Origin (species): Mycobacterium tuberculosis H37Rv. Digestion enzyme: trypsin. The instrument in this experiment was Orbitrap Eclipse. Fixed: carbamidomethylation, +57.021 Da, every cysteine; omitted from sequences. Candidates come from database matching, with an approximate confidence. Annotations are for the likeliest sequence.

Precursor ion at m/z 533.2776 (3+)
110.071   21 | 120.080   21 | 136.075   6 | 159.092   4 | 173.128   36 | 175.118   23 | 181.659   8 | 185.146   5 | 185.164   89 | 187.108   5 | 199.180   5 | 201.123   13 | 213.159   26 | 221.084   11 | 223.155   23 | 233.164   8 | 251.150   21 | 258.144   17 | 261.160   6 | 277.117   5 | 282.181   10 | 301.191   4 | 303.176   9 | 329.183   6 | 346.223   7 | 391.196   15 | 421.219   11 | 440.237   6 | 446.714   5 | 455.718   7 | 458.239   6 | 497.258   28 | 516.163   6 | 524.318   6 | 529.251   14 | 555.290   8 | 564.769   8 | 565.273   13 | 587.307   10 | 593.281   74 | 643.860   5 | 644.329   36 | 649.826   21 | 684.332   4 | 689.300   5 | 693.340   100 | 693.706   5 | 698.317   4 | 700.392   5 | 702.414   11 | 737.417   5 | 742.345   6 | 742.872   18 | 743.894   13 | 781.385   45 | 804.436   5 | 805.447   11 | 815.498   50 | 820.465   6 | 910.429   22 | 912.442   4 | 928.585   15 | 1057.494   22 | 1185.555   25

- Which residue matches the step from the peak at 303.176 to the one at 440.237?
  Between the peaks lies a gap of 137.061, matching histidine (H), for which the residue mass is 137.059.

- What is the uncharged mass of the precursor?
  1596.811 Da, found by subtracting 1.00728 from the m/z and multiplying the difference by 3.

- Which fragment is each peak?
  175.118 -> y1, 303.176 -> y2, 440.237 -> y3, 497.258 -> y4, 644.329 -> y5, 781.385 -> y6, 391.196 -> y6^2+, 910.429 -> y7, 455.718 -> y7^2+, 1057.494 -> y8, 529.251 -> y8^2+, 564.769 -> y9^2+, 1185.555 -> y10, 593.281 -> y10^2+, 649.826 -> y11^2+, 693.340 -> y12^2+, 742.872 -> y13^2+, 213.159 -> b2, 446.714 -> y7-H2O^2+, 684.332 -> y12-H2O^2+, 282.181 -> b3-H2O, 185.164 -> a2, 173.128 -> int. SI-CO, 187.108 -> int. VS, 201.123 -> int. SI, 258.144 -> int. SIG, 277.117 -> int. FE, 329.183 -> int. SIGA, 110.071 -> imm H, 120.080 -> imm F

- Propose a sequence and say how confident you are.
  IVSIGAFEHFGHQR
ID confidence: near certain

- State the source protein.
  Cyclopropane mycolic acid synthase 3 (pcaA, P9WPB3), residues 133 to 146.